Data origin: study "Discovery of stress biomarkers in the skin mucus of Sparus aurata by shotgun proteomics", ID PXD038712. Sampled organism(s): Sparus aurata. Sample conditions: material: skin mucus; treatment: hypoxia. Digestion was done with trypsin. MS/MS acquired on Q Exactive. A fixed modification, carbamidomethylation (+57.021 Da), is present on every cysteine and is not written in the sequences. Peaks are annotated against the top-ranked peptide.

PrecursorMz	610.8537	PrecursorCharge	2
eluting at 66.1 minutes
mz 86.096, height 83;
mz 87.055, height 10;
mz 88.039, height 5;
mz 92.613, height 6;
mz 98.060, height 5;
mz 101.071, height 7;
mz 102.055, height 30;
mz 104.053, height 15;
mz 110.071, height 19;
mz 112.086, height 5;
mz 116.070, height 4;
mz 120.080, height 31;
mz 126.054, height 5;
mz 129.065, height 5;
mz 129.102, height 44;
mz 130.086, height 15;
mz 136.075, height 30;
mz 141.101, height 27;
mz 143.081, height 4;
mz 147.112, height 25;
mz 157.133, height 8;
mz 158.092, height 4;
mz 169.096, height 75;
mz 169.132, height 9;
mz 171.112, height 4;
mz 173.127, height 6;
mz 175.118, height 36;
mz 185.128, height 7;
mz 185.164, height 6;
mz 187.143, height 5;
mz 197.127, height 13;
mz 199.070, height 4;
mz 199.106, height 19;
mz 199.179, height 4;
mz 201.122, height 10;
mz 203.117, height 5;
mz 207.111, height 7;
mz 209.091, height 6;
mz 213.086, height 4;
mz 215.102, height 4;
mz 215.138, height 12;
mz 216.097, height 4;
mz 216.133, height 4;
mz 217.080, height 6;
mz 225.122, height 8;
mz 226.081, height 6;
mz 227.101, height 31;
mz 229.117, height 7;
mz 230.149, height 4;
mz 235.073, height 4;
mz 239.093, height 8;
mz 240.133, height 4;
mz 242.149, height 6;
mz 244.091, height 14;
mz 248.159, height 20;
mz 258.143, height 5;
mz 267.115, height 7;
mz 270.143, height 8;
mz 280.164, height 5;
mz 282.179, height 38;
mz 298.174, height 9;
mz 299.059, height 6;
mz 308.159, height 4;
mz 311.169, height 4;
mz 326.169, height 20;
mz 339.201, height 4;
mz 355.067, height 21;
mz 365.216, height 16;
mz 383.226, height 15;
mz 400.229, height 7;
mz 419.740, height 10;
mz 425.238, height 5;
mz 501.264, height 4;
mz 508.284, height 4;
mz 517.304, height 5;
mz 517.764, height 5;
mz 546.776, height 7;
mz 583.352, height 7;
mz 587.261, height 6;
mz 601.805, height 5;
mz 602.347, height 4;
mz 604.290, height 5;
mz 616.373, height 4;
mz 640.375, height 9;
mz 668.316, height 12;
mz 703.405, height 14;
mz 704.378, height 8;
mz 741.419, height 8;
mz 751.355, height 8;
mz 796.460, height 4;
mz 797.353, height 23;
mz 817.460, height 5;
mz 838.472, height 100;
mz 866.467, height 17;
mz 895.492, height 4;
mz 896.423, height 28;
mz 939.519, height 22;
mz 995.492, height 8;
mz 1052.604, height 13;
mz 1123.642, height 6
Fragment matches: 86.096 imm. L/I | 112.086 imm. R-17 | 141.101 a2 | 158.092 y1-17 | 169.096 b2 | 175.118 y1 | 282.179 b3 | 365.216 b4-18 | 383.226 b4 | 419.740 y8^2 | 583.352 y5 | 640.375 y6 | 741.419 y7 | 838.472 y8 | 939.519 y9 | 1052.604 y10 | 1123.642 y11
Candidate sequences:
1) PALTPTGPPTLR 99%
Modified residues: none; Share of listed intensity explained: 37%; Backbone bonds with an ion: 8 of 11; Protein: MAP7 domain containing 3 (map7d3, A0A671UYD9); Measured neutral mass: 1219.693 Da; Stretches of unproven order: P8-L11